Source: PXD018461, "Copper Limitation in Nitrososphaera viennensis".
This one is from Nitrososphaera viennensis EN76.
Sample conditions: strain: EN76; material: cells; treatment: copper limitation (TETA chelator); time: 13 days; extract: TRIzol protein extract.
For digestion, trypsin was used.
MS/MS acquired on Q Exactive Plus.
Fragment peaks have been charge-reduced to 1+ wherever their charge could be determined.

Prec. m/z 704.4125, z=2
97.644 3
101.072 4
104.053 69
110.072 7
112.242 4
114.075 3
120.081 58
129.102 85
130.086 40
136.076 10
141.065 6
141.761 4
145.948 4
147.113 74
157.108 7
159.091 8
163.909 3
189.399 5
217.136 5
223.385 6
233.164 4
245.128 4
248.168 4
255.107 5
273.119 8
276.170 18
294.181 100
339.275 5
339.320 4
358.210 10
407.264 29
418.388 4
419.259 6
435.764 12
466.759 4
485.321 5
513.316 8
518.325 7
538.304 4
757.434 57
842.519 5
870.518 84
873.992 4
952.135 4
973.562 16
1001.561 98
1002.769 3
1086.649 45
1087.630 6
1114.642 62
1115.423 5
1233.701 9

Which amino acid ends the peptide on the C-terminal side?
Lysine [K].

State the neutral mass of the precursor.
Mass (neutral) 1406.810 Da, computed as (m/z − 1.00728) × 2.

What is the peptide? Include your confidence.
RISGVPFLMIFK
Conf.: secure

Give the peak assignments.
294.181: y2, 1001.561: b9, 129.102: y1-H2O, 870.518: b8, 147.113: y1, 104.053: immonium M, 1114.642: b10, 120.081: immonium F, 757.434: b7, 1086.649: a10, 130.086: y1-NH3, 407.264: y3, 276.170: y2-H2O, 973.562: a9, 435.764: b8^2+, 358.210: internal PFL, 1233.701: y11-H2O, 513.316: b5, 842.519: a8, 485.321: a5, 538.304: y4, 245.128: internal PF

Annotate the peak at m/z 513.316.
The peak at m/z 513.316 is b5: the first 5 residues (RISGV), charge 1+.

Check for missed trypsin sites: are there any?
1, on the C-terminal side of R1.

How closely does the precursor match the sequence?
Computed m/z 704.4127, giving -0.3 ppm error.

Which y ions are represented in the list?
y1, y2, y3 and y4.